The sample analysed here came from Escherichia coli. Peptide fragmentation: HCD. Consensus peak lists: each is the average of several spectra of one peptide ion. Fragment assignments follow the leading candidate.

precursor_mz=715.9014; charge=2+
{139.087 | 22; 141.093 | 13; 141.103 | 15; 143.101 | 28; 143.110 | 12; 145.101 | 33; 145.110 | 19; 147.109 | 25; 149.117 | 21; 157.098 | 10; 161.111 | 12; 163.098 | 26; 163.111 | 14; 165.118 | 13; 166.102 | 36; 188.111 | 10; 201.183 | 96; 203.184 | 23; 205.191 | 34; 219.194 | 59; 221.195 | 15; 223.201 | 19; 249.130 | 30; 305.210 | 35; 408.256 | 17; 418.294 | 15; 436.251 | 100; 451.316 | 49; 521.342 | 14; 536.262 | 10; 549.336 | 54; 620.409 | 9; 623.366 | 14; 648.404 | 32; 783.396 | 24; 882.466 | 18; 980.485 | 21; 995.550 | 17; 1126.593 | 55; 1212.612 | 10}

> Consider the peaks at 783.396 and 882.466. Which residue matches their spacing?
That is a gap of 99.070, so it matches valine (V) (residue mass 99.068).

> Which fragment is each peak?
mz,ion
451.32,y1 +K[iTRAQ8plex]
623.37,y3 +GD
783.40,y4 +C[Carbamidomethyl]
882.47,y5 +V
995.55,y6 +L
436.25,b1 +[iTRAQ8plex]-M
549.34,b2 +L
648.40,b3 +V
980.49,b6 +C[Carbamidomethyl]GD
408.26,a1
521.34,a2
620.41,a3
305.21,intact tag

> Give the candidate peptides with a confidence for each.
[iTRAQ8plex]-MLVC[Carbamidomethyl]GDK[iTRAQ8plex]
Match probability: 99%

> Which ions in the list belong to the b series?
b1, b2, b3 and b6.

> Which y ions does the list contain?
y1, y3, y4, y5 and y6.

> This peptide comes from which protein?
Threonine--tRNA ligase (thrS, P0A8M3), residues 593 to 599.